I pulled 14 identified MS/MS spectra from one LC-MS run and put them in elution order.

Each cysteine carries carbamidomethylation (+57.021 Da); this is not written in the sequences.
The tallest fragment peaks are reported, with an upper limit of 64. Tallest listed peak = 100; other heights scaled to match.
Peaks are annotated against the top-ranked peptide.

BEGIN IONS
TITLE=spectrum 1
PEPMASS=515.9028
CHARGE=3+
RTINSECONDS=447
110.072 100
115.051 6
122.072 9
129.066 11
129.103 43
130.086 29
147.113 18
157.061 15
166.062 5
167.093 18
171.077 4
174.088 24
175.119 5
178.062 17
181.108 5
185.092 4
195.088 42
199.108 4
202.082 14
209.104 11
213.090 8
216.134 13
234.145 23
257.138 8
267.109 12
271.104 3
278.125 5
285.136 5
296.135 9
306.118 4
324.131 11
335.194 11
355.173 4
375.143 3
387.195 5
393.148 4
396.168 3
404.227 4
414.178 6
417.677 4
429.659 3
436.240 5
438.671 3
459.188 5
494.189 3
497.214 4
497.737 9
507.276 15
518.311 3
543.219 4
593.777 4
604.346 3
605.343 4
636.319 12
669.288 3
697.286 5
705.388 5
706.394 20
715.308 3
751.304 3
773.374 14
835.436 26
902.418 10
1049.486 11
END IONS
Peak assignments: y1 +K (147.11); y2 +S (234.15); y3 +T (335.19); y4 +T (436.24); y5 +A (507.28); y6 +E (636.32); y7 +H (773.37); y7(2+) (387.20); y8 +E (902.42); y9 +F (1049.49); y10(2+) +H (593.78); b2 +NS (202.08); b5 +SAH (497.21); y1-H2O (129.10); y1-NH3 (130.09); y2-H2O (216.13); b3-H2O (271.10); a2 (174.09); int. AH-CO (181.11); int. AH (209.10); int. HF-CO (257.14); int. EH (267.11); int. SAH-H2O (278.13); int. HF (285.14); int. SAH (296.14); int. HFE-H2O (396.17); int. HFE (414.18); int. FEHE (543.22); H immonium (110.07)
Top hit: NSSAHFEHEATTSK (very high, 99%)
Mods: none
Formula: C64H96N20O25
Calculated mass: 1544.6855 Da
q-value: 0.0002
Precursor neutral mass: 1544.687 Da

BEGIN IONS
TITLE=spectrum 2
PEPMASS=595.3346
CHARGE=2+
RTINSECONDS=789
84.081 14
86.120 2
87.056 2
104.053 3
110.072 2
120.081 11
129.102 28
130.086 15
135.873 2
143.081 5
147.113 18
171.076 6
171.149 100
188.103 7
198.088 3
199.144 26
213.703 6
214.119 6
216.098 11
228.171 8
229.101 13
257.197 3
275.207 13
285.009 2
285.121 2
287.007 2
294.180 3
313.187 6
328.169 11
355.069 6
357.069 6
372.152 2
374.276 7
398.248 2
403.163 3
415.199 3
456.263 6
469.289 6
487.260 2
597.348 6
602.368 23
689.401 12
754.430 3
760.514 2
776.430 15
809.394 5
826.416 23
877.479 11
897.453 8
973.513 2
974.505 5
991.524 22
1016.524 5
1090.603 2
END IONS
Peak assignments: y1 +K (147.11); y2 +K (275.21); y3 +V (374.28); y7 (776.43); y8 +T (877.48); y9 +N (991.52); b2 +VV (199.14); b3 +N (313.19); y1-H2O (129.10); y1-NH3 (130.09); y2-H2O (257.20); y9-H2O (973.51); y9-NH3 (974.51); y9-H2O(2+) (487.26); b9-H2O (897.45); a2 (171.15); int. NT-CO (188.10); int. NT-H2O (198.09); int. VN (214.12); int. NT (216.10); int. VK (228.17); int. ASPM[Oxidation] (403.16); K-NH3 immonium (84.08); N immonium (87.06); M immonium (104.05)
Top hit: VVNTASPM[Oxidation]VKK (very high, 98%)
Mods: oxidation on M8
Formula: C51H92N14O16S
Calculated mass: 1188.6536 Da
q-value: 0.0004
Precursor neutral mass: 1188.655 Da

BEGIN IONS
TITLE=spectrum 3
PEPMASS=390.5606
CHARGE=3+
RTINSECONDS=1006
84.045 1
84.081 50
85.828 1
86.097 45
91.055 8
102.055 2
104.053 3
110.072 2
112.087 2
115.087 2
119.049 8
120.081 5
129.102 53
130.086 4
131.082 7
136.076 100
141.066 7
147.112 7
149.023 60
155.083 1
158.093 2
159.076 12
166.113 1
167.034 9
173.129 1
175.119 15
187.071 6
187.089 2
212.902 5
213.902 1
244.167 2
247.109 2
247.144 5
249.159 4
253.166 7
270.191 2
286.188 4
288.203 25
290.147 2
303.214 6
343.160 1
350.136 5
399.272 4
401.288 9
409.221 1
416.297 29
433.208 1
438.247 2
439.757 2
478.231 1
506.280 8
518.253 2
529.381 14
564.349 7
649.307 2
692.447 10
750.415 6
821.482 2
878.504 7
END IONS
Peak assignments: y1 +K (147.11); y2 +R (303.21); y3 +L (416.30); y4 +I (529.38); y5 +Y (692.45); y6 +E (821.48); y7 +G (878.50); y7(2+) (439.76); b4 (478.23); y1-H2O (129.10); y1-NH3 (130.09); y2-NH3 (286.19); y3-NH3 (399.27); int. GEY (350.14); E-H2O immonium (84.05); K-NH3 immonium (84.08); L/I immonium (86.10); E immonium (102.06); R-NH3 immonium (112.09); Y immonium (136.08)
Top hit: YKGEYILRK (very high, 99%)
Mods: none
Formula: C55H88N14O14
Calculated mass: 1168.6604 Da
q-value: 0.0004
Precursor neutral mass: 1168.660 Da

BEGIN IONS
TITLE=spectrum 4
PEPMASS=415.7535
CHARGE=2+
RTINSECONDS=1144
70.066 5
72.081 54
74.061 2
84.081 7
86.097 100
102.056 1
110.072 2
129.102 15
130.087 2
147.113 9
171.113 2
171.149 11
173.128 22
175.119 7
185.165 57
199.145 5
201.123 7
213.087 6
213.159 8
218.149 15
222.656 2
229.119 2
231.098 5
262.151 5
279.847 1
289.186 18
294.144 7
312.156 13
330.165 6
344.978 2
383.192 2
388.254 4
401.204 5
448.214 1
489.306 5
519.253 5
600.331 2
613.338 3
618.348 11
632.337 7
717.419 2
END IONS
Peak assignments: y1 +K (147.11); y2 +A (218.15); y3 +A (289.19); y4 +V (388.25); y5 +T (489.31); y6 +E (618.35); y7 +V (717.42); b2 +LV (213.16); y1-H2O (129.10); y1-NH3 (130.09); y2-NH3 (201.12); y6-H2O (600.33); a2 (185.17); int. VA (171.11); int. ET-H2O (213.09); int. VE (229.12); int. ET (231.10); int. VET-H2O (312.16); int. VET (330.17); int. ETVA (401.20); V immonium (72.08); T immonium (74.06); K-NH3 immonium (84.08); L/I immonium (86.10); E immonium (102.06)
Top hit: LVETVAAK (very high, 99%)
Mods: none
Formula: C37H67N9O12
Calculated mass: 829.4909 Da
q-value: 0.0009
Precursor neutral mass: 829.492 Da

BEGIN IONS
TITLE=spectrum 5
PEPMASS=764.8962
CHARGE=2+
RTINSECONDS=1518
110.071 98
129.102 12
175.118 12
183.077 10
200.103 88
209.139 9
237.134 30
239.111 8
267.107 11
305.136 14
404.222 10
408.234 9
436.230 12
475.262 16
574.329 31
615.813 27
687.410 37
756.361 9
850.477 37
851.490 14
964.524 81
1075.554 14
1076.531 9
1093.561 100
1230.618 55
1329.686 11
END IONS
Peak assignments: y1 +R (175.12); y3 +QT (404.22); y4 +A (475.26); y5 +V (574.33); y6 +I (687.41); y7 +Y (850.48); y8 +N (964.52); y9 +E (1093.56); y10 +H (1230.62); y10(2+) (615.81); y11 +V (1329.69); b2 +AQ (200.10); b4 +VH (436.23); y9-H2O (1075.55); y9-NH3 (1076.53); b2-NH3 (183.08); a4 (408.23); int. VH-CO (209.14); int. VH (237.13); int. HE-CO (239.11); int. HE (267.11); H immonium (110.07)
Top hit: AQVHENYIVAQTR (very high, 99%)
Mods: none
Formula: C66H105N21O21
Calculated mass: 1527.7794 Da
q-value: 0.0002
Precursor neutral mass: 1527.778 Da

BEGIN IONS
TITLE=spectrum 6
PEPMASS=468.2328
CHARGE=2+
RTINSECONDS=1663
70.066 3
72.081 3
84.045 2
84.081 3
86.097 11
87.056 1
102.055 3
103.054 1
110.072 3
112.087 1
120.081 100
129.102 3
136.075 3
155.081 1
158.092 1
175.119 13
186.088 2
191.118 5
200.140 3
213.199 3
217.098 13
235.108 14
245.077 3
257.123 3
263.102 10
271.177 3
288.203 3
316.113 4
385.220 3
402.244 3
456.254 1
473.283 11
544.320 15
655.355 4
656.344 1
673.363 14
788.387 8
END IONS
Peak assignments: y1 +R (175.12); y2 +I (288.20); y3 +N (402.24); y4 +A (473.28); y5 +A (544.32); y6 +E (673.36); y7 +D (788.39); b2 +FD (263.10); y1-NH3 (158.09); y2-NH3 (271.18); y3-NH3 (385.22); y4-NH3 (456.25); y6-H2O (655.36); a2 (235.11); int. AN (186.09); int. DE (245.08); int. AAN (257.12); int. DEA (316.11); E-H2O immonium (84.05); L/I immonium (86.10); N immonium (87.06); E immonium (102.06); R-NH3 immonium (112.09); F immonium (120.08)
Top hit: FDEAANIR (very high, 99%)
Mods: none
Formula: C40H62N12O14
Calculated mass: 934.4508 Da
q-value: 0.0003
Precursor neutral mass: 934.451 Da

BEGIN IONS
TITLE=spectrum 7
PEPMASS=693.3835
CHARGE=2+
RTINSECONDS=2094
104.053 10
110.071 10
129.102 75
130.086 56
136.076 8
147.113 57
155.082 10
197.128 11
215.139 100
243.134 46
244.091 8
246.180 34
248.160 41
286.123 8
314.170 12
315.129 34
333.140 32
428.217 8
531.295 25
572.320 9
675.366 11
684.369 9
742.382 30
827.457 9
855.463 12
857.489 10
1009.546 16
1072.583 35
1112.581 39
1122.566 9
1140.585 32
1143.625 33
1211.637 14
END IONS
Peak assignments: y1 +K (147.11); y2 +V (246.18); y5 +PGM (531.30); y8 +GRI (857.49); y10 +SQ (1072.58); y11 +A (1143.63); y11(2+) (572.32); b2 +EL (243.13); b3 +A (314.17); b7 (742.38); b8 +I (855.46); b10 +PG (1009.55); b11 +M (1140.59); y1-H2O (129.10); y1-NH3 (130.09); b11-H2O (1122.57); a2 (215.14); a11 (1112.58); precursor-H2O(2+) (684.37); int. PG (155.08); int. PGM (286.12); M immonium (104.05)
Top hit: ELASQGRIPGMVK (very high, 99%)
Mods: none
Formula: C59H104N18O18S
Calculated mass: 1384.7497 Da
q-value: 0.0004
Precursor neutral mass: 1384.752 Da

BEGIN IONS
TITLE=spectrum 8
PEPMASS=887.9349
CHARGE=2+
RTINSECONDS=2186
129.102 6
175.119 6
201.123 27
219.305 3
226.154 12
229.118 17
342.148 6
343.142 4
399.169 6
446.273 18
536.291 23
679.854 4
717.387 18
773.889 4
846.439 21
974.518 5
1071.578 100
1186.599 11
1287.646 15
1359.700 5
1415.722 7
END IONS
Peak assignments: y1 +R (175.12); y4 +GTI (446.27); y7 +AAE (717.39); y8 +E (846.44); y9 +K (974.52); y10 +P (1071.58); y10(2+) (536.29); y11 +D (1186.60); y12 +T (1287.65); y13(2+) +A (679.85); y14 +G (1415.72); y15(2+) +M (773.89); b2 +EV (229.12); b3-H2O (342.15); b4-H2O (399.17); a2 (201.12); int. PK (226.15)
Top hit: EVMGATDPKEAAEGTIR (very high, 99%)
Mods: none
Formula: C73H123N21O28S
Calculated mass: 1773.8567 Da
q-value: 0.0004
Precursor neutral mass: 1773.855 Da

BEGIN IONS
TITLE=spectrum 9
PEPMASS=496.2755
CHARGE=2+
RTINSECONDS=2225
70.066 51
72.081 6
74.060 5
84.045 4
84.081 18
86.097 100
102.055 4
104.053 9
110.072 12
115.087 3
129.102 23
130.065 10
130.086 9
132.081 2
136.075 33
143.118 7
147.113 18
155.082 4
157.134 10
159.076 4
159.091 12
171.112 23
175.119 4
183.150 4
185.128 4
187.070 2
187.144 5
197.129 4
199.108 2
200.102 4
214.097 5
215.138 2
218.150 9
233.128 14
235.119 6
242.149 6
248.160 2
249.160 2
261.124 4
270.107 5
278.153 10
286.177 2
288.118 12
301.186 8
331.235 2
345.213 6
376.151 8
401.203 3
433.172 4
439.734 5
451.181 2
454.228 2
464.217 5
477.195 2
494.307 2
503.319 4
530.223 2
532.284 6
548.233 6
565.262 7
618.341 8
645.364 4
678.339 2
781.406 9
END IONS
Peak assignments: y1 +K (147.11); y2 +A (218.15); y3 +I (331.24); y5 +TA (503.32); y6 +D (618.34); y7 +Y (781.41); y8(2+) +P (439.73); y1-H2O (129.10); y1-NH3 (130.09); a2 (183.15); int. AI-CO (157.13); int. AI (185.13); int. PY-CO (233.13); int. PY (261.12); int. DTA-H2O (270.11); int. TAI (286.18); int. DTA (288.12); int. PYD (376.15); int. DTAI (401.20); int. YDTA (451.18); int. PYDT (477.20); int. PYDTA (548.23); P immonium (70.07); T immonium (74.06); K-NH3 immonium (84.08); L/I immonium (86.10); Y immonium (136.08)
Top hit: IPYDTAIAK (very high, 99%)
Mods: none
Formula: C46H74N10O14
Calculated mass: 990.5386 Da
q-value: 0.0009
Precursor neutral mass: 990.536 Da

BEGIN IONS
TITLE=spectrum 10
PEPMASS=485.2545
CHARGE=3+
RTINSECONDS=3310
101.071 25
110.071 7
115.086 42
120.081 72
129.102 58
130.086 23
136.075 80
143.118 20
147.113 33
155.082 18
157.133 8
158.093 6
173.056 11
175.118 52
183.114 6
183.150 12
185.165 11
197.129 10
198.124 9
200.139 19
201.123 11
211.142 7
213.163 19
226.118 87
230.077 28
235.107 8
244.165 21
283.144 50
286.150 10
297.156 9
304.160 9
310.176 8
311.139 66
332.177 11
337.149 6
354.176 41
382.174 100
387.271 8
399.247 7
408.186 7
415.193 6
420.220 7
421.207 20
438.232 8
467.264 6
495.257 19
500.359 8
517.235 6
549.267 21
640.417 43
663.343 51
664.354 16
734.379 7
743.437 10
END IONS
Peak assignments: y1 +K (147.11); y2 +Y (310.18); y3 +Q (438.23); y5 +PQ (663.34); y5(2+) (332.18); y6 +A (734.38); b2 +FY (311.14); b3 +A (382.17); b4 +L (495.26); y1-H2O (129.10); y1-NH3 (130.09); y3-H2O (420.22); y3-NH3 (421.21); y4-NH3 (549.27); a2 (283.14); a3 (354.18); a4 (467.26); int. LP-CO (183.15); int. PQ-CO (198.12); int. LP (211.14); int. PQ (226.12); int. YA (235.11); int. PQA (297.16); int. PQQY (517.24); Q immonium (101.07); F immonium (120.08); Y immonium (136.08)
Top hit: FYALPQAPQQYK (very high, 99%)
Mods: none
Formula: C70H100N16O18
Calculated mass: 1452.7402 Da
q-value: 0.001
Precursor neutral mass: 1452.742 Da

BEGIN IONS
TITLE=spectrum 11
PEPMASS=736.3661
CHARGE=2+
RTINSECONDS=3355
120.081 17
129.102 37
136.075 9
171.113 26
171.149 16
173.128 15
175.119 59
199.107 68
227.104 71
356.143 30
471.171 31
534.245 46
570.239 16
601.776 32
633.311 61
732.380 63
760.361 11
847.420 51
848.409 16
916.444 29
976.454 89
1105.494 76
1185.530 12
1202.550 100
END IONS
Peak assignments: y1 +R (175.12); y4 +NMN (534.25); y5 +V (633.31); y6 +V (732.38); y8 +ED (976.45); y9 +E (1105.49); y10 +P (1202.55); y10(2+) (601.78); b2 +LG (171.11); y10-NH3 (1185.53); int. PE-CO (199.11); int. PE (227.10); int. PEE (356.14); int. PEED (471.17); int. PEEDV (570.24)
Top hit: LGVPEEDVVNMNR (very high, 99%)
Mods: none
Formula: C61H102N18O22S
Calculated mass: 1470.7137 Da
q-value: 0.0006
Precursor neutral mass: 1470.718 Da

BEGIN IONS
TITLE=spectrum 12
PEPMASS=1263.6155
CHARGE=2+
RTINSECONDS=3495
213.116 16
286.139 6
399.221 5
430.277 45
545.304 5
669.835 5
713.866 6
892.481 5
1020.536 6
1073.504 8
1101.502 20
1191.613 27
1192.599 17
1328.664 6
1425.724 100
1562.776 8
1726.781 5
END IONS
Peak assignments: y4 (430.28); y5 +D (545.30); y8 +AIY (892.48); y9 +Q (1020.54); y11 +GN (1191.61); y12 +H (1328.66); y13 +P (1425.72); y14 +H (1562.78); b4 (399.22); b10 (1101.50); a10 (1073.50); int. VGE (286.14)
Top hit: IVGEVMGDYHPHGNQAIYDALAR (high, 90%)
Mods: none
Formula: C111H168N32O34S
Calculated mass: 2525.2121 Da
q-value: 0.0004
Precursor neutral mass: 2525.216 Da

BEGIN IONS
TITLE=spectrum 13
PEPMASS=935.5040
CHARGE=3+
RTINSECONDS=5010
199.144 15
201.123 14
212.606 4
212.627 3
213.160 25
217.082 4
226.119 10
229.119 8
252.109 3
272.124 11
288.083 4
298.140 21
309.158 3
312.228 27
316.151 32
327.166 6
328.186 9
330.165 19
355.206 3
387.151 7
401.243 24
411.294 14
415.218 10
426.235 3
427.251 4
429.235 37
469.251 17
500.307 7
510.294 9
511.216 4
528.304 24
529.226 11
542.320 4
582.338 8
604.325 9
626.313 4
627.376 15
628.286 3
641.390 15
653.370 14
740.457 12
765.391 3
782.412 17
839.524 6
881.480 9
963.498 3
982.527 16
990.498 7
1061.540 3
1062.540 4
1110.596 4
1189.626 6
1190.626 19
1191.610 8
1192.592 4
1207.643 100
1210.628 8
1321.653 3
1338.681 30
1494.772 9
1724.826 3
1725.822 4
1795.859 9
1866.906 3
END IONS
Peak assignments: y3 +HAK (355.21); y4 +N (469.25); y5 +I (582.34); y6 +A (653.37); y7 +E (782.41); y8 +V (881.48); y9 +T (982.53); y10 +Q (1110.60); y11 +P (1207.64); y11(2+) (604.33); y12 +M (1338.68); y14 +GV (1494.77); y16 +DD (1724.83); y17 +A (1795.86); y18 +A (1866.91); b2 +VT (201.12); b3 +D (316.15); b4 +I (429.24); b5 +V (528.30); b6 +V (627.38); b7 +L (740.46); b8 +V (839.52); y7-NH3 (765.39); y11-H2O (1189.63); y11-NH3 (1190.63); y12-NH3 (1321.65); b3-H2O (298.14); b5-H2O (510.29); a4 (401.24); a5 (500.31); int. VV (199.14); int. IV (213.16); int. TD (217.08); int. PQ (226.12); int. DI (229.12); int. NH (252.11); int. DGV (272.12); int. DDG (288.08); int. PQT-H2O (309.16); int. IVV (312.23); int. PQT (327.17); int. DIV (328.19); int. TDI (330.17); int. DDGV (387.15); int. VVLV (411.29); int. PQTV (426.24); int. PQTVEA (626.31); y16+i (1725.82)
Top hit: VTDIVVLVVAADDGVMPQTVEAINHAK (very high, 99%)
Mods: none
Formula: C123H206N32O40S
Calculated mass: 2803.4790 Da
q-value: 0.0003
Precursor neutral mass: 2803.490 Da

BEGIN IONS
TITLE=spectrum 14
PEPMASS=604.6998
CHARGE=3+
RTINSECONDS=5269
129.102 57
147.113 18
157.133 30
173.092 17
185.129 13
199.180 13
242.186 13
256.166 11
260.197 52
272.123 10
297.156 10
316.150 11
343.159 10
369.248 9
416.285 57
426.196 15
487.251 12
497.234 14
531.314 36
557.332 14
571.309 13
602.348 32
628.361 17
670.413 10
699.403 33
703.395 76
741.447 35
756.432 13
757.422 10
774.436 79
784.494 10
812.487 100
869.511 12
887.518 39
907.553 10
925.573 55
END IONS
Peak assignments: y1 +K (147.11); y2 +L (260.20); y4 +GV (416.29); y5 +D (531.31); y6 +A (602.35); y7 +T (703.40); y8 +A (774.44); y9 +L (887.52); b2 +LK (242.19); b5 +SDL (557.33); b6 +L (670.41); b7 +A (741.45); b8 +A (812.49); b9 +L (925.57); y1-H2O (129.10); y8-H2O (756.43); y9-H2O (869.51); b9-H2O (907.55); a8 (784.49); int. LA-CO (157.13); int. AT (173.09); int. LA (185.13); int. LAA (256.17); int. DGV (272.12); int. SDL (316.15); int. ADGV (343.16); int. LLAA (369.25)
Top hit: LKSDLLAALLATADGVLK (very high, 99%)
Mods: none
Formula: C82H146N20O25
Calculated mass: 1811.0768 Da
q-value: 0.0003
Precursor neutral mass: 1811.078 Da

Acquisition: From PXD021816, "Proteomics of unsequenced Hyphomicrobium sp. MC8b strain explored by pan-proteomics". Derived from Hyphomicrobium sp. MC8b. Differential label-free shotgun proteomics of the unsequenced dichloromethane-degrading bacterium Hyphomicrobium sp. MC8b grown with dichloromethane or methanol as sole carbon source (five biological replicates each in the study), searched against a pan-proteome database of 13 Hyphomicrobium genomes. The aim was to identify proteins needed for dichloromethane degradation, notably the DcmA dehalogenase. Conditions of this sample: strain: MC8b; material: cells; medium: mineral minimal medium; time: exponential phase; genome: PRJEB40967. Proteins were cut into peptides with trypsin. Acquired on Q Exactive HF.